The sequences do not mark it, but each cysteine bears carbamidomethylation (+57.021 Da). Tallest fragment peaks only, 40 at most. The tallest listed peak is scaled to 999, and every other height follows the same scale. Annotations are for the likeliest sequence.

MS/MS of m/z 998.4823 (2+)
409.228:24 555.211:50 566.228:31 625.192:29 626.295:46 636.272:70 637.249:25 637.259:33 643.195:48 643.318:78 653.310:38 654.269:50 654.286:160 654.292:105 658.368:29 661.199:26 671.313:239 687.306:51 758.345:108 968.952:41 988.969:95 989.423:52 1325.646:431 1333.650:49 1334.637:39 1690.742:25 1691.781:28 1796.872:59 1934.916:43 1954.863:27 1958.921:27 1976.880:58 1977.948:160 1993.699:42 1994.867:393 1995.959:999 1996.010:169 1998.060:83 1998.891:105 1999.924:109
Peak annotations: y5 (687.306), y6 (758.345), y11 (1325.646), y16 (1796.872), b7 (671.313), y15-18 (1691.781), b6-17 (555.211), b7-18 (653.310), b7-17 (654.286), a7 (643.318), prec (1995.959)
Ranked matches:
1. AQSNNGVPTQQIADYYAR | 0.60
Measured neutral mass: 1994.950 Da

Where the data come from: The sample was taken from Chryseobacterium nematophagum. Experimental condition: material: culture supernatant (secreted proteins); time: overnight culture; extract: TCA precipitation. Proteins were cut into peptides with trypsin. Acquisition was done on timsTOF HT.